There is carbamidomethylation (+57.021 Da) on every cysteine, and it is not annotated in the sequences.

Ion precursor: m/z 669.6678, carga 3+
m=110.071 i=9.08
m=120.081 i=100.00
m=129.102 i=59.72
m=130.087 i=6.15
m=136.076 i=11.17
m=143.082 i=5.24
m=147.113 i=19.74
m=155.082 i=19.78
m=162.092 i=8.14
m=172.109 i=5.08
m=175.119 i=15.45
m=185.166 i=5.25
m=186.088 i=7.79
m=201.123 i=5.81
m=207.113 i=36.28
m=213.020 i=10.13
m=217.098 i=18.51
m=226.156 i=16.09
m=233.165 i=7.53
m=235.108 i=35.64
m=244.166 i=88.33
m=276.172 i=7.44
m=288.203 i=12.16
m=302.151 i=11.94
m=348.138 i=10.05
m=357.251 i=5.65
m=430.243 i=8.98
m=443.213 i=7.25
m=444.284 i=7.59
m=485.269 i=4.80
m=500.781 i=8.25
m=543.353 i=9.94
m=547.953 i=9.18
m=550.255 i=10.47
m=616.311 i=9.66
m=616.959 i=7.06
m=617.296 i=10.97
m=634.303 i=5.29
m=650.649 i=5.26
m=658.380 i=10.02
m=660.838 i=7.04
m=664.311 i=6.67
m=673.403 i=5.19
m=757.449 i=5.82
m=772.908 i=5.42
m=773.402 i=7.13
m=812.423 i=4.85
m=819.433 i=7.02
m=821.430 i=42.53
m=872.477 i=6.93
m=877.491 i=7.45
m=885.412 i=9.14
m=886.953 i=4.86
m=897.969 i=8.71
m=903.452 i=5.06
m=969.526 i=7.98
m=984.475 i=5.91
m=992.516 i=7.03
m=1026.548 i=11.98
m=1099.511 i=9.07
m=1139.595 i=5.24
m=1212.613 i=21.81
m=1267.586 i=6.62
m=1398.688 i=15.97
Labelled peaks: y1 +K = 147.113, y2 +P = 244.166, y3 +L = 357.251, y4 +S = 444.284, y5 +V = 543.353, y6 +D = 658.380, y7 +V = 757.449, y8 +D = 872.477, y9 +P = 969.526, y9^2 = 485.269, y10 +G = 1026.548, y12 +GE = 1212.613, y15^2 +GFK = 772.908, y16^2 +P = 821.430, y16^3 = 547.953, y17^2 +M = 886.953, b2 +FS = 235.108, y1-H2O = 129.102, y1-NH3 = 130.087, y2-H2O = 226.156, y16-H2O^2 = 812.423, b2-H2O = 217.098, b3-H2O = 348.138, a2 = 207.113, internal PG = 155.082, internal SL = 201.123, internal FK = 276.172, internal PGF = 302.151, internal PGFK = 430.243, internal PGFKGE = 616.311, F immonium = 120.081
Suggested sequence: FSMPGFKGEGPDVDVSLPK
Match confidence: firm, 99%
Runners-up: none found
PTMs: none
Chemical formula: C91H139N21O28S
Explained intensity: 70%
Backbone bonds with an ion: 14 of 18
Source protein: Neuroblast differentiation-associated protein AHNAK (AHNAK, Q09666)
Location: 4788-4806
Species: Homo sapiens
Precursor neutral mass: 2005.982 Da
Order not fixed by the main ion series: F1-S2, G5-K7, G8-E9

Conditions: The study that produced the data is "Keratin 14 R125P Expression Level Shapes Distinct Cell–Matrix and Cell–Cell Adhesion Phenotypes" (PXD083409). This sample is of Homo sapiens origin. Sample details: material: integrin adhesion complexes from keratinocytes; time: 72 h culture; extract: DTBP-crosslinked integrin adhesion complex isolation, in-gel trypsin digestion. The protein sample was treated with trypsin for digestion. MS/MS acquired on Q Exactive HF.